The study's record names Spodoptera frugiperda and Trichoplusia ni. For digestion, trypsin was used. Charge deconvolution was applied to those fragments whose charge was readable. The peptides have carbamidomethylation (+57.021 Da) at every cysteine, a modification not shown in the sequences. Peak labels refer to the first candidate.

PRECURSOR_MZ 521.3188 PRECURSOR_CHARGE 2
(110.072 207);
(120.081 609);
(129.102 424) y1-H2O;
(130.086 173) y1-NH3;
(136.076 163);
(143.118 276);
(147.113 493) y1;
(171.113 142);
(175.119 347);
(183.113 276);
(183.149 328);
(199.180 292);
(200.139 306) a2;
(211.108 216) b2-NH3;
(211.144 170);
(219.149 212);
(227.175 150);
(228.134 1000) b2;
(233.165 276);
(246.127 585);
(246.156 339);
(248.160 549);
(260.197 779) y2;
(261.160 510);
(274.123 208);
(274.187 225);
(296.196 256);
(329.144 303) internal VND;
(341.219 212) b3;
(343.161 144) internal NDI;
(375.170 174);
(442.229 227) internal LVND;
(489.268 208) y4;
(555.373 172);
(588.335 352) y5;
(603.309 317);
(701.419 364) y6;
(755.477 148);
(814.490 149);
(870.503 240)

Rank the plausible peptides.
INILVNDIK
Certainty: confident, 99%

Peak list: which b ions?
b2 and b3.

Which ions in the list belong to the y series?
y1, y2, y4, y5 and y6.

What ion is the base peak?
At m/z 228.134 the ion is b2, which denotes the first 2 residues (IN), charge 1+.

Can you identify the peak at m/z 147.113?
That peak, m/z 147.113, is y1: the last residue (K), charge 1+.